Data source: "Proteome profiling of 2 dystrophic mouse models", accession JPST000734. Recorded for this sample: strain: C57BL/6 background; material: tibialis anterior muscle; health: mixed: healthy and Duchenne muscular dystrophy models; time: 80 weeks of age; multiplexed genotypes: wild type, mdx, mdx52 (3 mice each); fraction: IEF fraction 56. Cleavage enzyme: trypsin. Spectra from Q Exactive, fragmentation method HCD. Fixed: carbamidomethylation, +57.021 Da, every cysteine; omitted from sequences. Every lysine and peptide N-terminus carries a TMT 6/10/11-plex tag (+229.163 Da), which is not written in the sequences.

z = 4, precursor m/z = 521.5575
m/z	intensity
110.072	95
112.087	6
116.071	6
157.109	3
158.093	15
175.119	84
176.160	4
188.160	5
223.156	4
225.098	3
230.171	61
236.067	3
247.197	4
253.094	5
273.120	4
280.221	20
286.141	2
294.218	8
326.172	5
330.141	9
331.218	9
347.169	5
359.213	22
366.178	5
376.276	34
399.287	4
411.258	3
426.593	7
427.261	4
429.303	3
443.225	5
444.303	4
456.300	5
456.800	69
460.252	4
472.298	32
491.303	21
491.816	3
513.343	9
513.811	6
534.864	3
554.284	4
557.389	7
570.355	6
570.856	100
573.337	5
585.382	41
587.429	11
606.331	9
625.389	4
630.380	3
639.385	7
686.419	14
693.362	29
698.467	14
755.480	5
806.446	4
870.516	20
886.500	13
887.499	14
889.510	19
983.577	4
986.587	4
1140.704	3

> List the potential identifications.
KPLN[Deamidated]IDHLSDDK
Reliability: 0.98

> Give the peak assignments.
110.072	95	immonium H
112.087	6	none
116.071	6	none
157.109	3	none
158.093	15	none
175.119	84	none
176.160	4	none
188.160	5	none
223.156	4	none
225.098	3	internal DH-CO
230.171	61	tag ion
236.067	3	none
247.197	4	none
253.094	5	internal DH
273.120	4	none
280.221	20	none
286.141	2	none
294.218	8	b1++
326.172	5	internal PLN[Deamidated]
330.141	9	none
331.218	9	none
347.169	5	none
359.213	22	none
366.178	5	internal IDH
376.276	34	y1
399.287	4	b3++
411.258	3	none
426.593	7	b7+++
427.261	4	none
429.303	3	none
443.225	5	none
444.303	4	none
456.300	5	none
456.800	69	b4++
460.252	4	none
472.298	32	none
491.303	21	y2
491.816	3	none
513.343	9	b5++
513.811	6	none
534.864	3	none
554.284	4	internal PLN[Deamidated]ID
557.389	7	none
570.355	6	none
570.856	100	b6++
573.337	5	none
585.382	41	none
587.429	11	b1
606.331	9	y3
625.389	4	none
630.380	3	b7-H2O++
639.385	7	b7++
686.419	14	none
693.362	29	y4
698.467	14	none
755.480	5	none
806.446	4	y5
870.516	20	none
886.500	13	none
887.499	14	none
889.510	19	none
983.577	4	none
986.587	4	none
1140.704	3	b6